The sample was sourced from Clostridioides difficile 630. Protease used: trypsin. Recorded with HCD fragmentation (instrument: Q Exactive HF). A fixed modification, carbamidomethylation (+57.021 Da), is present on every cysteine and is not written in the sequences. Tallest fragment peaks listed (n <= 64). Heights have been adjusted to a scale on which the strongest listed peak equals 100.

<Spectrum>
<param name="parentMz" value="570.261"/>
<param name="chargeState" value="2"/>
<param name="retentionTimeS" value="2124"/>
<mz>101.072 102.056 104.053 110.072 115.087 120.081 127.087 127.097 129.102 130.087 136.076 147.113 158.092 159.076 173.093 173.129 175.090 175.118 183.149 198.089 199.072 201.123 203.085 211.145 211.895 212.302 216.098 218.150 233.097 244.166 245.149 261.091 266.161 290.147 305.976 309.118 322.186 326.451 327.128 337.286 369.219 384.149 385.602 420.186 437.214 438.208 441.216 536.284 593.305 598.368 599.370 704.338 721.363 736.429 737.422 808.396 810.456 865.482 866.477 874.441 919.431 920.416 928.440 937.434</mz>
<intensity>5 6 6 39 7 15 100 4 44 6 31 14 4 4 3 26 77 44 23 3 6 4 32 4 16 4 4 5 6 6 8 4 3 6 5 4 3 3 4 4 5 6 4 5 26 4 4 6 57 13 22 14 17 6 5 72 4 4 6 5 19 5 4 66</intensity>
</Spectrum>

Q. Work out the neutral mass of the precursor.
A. That works out to 1138.507 Da: (m/z − 1.00728) × 2.

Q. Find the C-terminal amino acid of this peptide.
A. That is arginine (R).

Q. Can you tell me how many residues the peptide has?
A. It has 10 residues.

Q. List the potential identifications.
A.
- AMESQGVFDR - 99%

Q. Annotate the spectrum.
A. immonium Q 101.072, immonium E 102.056, immonium M 104.053, immonium F 120.081, y1-NH3 158.092, a2 175.090, y1 175.118, internal SQ-H2O 198.089, b2 203.085, internal SQ 216.098, internal ME-CO 233.097, internal ME 261.091, y2 290.147, y3-NH3 420.186, y3 437.214, y4 536.284, y5 593.305, y6-NH3 704.338, y6 721.363, y7 808.396, y8-H2O 919.431, y8-NH3 920.416, y8 937.434

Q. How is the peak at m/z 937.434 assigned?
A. m/z 937.434 is y8: the last 8 residues (ESQGVFDR), charge 1+.

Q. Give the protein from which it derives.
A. GTPase Obg (obg, Q18B27), residues 393 to 402.